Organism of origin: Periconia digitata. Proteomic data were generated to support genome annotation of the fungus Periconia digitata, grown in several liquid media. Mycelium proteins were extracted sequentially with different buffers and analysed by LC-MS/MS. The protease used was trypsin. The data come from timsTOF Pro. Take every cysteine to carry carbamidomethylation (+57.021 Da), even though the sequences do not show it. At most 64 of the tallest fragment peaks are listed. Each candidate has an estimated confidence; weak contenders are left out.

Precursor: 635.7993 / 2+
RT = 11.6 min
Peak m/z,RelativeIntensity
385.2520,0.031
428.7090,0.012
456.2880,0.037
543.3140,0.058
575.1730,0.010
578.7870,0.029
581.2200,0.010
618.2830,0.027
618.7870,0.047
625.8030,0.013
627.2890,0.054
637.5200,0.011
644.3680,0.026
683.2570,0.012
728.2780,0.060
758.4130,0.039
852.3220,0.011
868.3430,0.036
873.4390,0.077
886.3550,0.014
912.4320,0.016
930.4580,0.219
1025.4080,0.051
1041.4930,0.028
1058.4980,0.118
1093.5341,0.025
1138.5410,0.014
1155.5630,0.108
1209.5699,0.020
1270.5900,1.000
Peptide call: DPQGDNTSAPIR [99%]
Chemical formula: C51H83N17O21
Cleavages seen: 9 of 11
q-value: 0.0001
Source protein: Autophagy-related protein 3 (PDIGIT_LOCUS10440, A0A9W4UKG3)
Observed mass: 1269.584 Da
Stretches of unproven order: P10-R12
Interpreted peaks:
385.2520 → y3
428.7090 → y8-NH3^2+
456.2880 → y4
543.3140 → y5
627.2890 → p-NH3^2+
644.3680 → y6
728.2780 → b7
758.4130 → y7
868.3430 → b9-H2O
873.4390 → y8
886.3550 → b9
912.4320 → y9-H2O
930.4580 → y9
1041.4930 → y10-NH3
1058.4980 → y10
1138.5410 → y11-NH3
1155.5630 → y11
1270.5900 → p